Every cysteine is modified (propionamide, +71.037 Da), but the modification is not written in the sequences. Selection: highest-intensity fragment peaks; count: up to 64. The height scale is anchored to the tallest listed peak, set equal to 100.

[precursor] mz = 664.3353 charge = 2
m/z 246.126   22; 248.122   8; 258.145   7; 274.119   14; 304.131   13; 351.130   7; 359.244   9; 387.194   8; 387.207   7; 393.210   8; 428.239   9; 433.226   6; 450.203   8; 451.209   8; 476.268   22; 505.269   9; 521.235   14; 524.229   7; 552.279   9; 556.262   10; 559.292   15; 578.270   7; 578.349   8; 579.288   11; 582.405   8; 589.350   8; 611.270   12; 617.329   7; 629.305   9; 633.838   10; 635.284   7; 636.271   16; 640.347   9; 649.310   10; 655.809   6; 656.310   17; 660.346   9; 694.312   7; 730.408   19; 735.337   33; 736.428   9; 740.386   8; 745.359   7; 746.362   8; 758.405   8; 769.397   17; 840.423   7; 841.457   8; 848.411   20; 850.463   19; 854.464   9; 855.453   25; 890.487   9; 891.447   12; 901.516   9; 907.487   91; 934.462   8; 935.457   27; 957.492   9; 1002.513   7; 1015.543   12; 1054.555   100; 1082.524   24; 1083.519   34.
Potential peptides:
* SWFGNFISLEK (prob. 99%)
Modifications: none
Monoisotopic mass: 1326.6608 Da
Precursor mass error: -3.6 ppm
Explained intensity: 32%
Backbone bonds with an ion: 6 of 10
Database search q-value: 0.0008
Measured neutral mass: 1326.656 Da
Stretches of unproven order: S1-W2, S8-K11
Peak labels:
a2	246.13
y2-H2O	258.15
b2	274.12
y4	476.27
y5	589.35
y6	736.43
y7	850.46
y8	907.49
y9	1054.56

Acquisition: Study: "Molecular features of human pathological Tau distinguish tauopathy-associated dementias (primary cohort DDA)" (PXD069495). organism=Homo sapiens. Recorded for this sample: material: cerebral cortex; clinical group: chronic traumatic encephalopathy; extract: sarkosyl-insoluble fraction. The proteins were cleaved with trypsin. The measurements were made on timsTOF Pro.